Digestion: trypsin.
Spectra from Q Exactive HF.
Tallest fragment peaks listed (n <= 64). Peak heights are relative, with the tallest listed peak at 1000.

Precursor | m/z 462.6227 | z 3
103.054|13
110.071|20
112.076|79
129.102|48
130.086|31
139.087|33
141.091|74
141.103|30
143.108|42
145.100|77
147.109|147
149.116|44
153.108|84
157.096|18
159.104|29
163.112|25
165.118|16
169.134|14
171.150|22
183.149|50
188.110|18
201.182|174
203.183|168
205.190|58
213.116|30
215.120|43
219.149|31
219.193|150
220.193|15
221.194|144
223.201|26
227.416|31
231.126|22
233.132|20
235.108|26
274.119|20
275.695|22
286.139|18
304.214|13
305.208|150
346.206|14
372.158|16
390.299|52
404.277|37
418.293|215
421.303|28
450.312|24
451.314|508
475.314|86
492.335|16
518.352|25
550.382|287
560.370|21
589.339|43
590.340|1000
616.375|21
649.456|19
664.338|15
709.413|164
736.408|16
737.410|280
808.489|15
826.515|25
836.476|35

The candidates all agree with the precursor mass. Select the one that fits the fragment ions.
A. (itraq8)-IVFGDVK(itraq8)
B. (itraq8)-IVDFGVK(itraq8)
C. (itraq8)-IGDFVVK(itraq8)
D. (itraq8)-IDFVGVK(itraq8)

Candidate C. The number of matched b and y ions is 5 for A, 5 for B, 9 for C and 5 for D.

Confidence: confident
Fragment matches: 275.70 y2++, 305.21 tag ion, 390.30 a1, 418.29 b1, 451.31 y1, 475.31 b2, 550.38 y2, 590.34 b3, 649.46 y3, 709.41 a4, 737.41 b4, 836.48 b5